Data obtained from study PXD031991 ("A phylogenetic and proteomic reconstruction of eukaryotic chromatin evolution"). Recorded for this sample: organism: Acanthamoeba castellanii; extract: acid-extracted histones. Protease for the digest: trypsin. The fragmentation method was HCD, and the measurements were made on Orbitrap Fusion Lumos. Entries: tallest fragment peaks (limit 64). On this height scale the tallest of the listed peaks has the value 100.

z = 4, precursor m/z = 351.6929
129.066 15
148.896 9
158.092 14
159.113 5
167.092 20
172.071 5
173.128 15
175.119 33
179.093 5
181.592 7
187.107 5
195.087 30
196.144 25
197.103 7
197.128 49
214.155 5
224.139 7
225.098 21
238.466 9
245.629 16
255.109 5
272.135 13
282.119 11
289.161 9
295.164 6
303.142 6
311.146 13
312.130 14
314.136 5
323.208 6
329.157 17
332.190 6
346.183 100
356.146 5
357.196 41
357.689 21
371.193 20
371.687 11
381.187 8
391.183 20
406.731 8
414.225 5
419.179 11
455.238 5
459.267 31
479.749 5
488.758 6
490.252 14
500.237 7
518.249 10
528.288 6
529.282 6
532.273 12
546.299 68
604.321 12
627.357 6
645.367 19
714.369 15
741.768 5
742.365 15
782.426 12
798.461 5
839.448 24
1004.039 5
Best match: QIVSHGHVSIGNR (prob. 0.99)
PTMs: none
Calculated monoisotopic mass: 1402.7429 Da
Backbone bonds with an ion: 10 of 12
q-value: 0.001
Observed mass: 1402.742 Da
Residues the ladder does not order: Q1-V3
Fragment ions: 158.092 -> y1-NH3; 159.113 -> VS-CO internal; 167.092 -> HG-CO internal; 172.071 -> GN internal; 175.119 -> y1; 187.107 -> VS internal; 195.087 -> HG internal; 197.103 -> SH-CO internal; 214.155 -> a2; 224.139 -> b2-H2O; 225.098 -> SH internal; 272.135 -> y2-NH3; 282.119 -> SHG internal; 289.161 -> y2; 323.208 -> b3-H2O; 329.157 -> y3-NH3; 346.183 -> y3; 371.193 -> b7-H2O(2+); 371.687 -> b7-NH3(2+); 381.187 -> VSHG internal; 419.179 -> SHGH internal; 459.267 -> y4; 479.749 -> y9-H2O(2+); 488.758 -> y9(2+); 528.288 -> y5-H2O; 532.273 -> y10(2+); 546.299 -> y5; 604.321 -> b6-H2O; 627.357 -> y6-H2O; 645.367 -> y6; 742.365 -> b7-NH3; 782.426 -> y7; 839.448 -> y8